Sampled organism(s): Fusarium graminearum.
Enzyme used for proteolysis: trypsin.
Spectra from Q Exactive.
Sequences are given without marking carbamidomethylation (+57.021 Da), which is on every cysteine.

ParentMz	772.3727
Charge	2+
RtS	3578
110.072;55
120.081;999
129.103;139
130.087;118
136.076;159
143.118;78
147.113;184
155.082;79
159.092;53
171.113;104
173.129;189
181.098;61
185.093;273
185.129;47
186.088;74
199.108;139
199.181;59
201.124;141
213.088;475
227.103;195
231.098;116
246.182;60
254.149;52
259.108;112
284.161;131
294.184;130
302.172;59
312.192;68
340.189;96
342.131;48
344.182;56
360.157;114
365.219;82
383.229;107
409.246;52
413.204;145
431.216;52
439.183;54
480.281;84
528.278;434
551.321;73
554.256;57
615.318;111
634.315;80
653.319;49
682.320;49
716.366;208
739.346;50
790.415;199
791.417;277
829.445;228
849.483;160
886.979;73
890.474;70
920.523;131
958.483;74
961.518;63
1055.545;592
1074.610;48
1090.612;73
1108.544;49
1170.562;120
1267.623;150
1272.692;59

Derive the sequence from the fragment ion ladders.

Precursor m/z 772.3727, charge 2+, neutral mass 1542.731 Da.

y ladder from the C-terminus, baseline water + proton = 19.018:
y1 147.113: +128.095 = K
y2 294.184: +147.071 = F
y3 365.219: +71.035 = A
y4 528.278: +163.059 = Y
y5 615.318: +87.040 = S
y6 716.366: +101.048 = T
y7 829.445: +113.079 = L/I
y8 958.483: +129.038 = E
y9 1055.545: +97.062 = P
y10 1170.562: +115.017 = D
y11 1267.623: +97.061 = P
From the final y ion to the whole peptide (MH+): 276.12 = a gap (could be E + F, in either order)

That gives {276.12}PDPELTSYAFK; these steps do not settle the rest. I and L are not distinguished.

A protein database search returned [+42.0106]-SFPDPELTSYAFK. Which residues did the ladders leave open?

276.12 Da is [+42.0106]-SF, whose residues add up to 276.111.
Calculated mass 1542.724 Da; observed 1542.731 Da.

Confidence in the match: 99%
Identified fragments:
120.081,Imm-F
129.103,y1-H2O
130.087,y1-NH3
136.076,Imm-Y
147.113,y1
185.093,internal-PD-CO
199.108,internal-PE-CO
213.088,internal-PD
227.103,internal-PE
259.108,b2-H2O
284.161,internal-LTS-H2O
294.184,y2
302.172,internal-LTS
340.189,internal-PEL
342.131,internal-DPE
344.182,internal-ELT
360.157,internal-FPD
365.219,y3
431.216,internal-ELTS
439.183,internal-PDPE
528.278,y4
615.318,y5
634.315,y11(2+)
653.319,internal-PDPELT
716.366,y6
829.445,y7
958.483,y8
1055.545,y9
1170.562,y10
1267.623,y11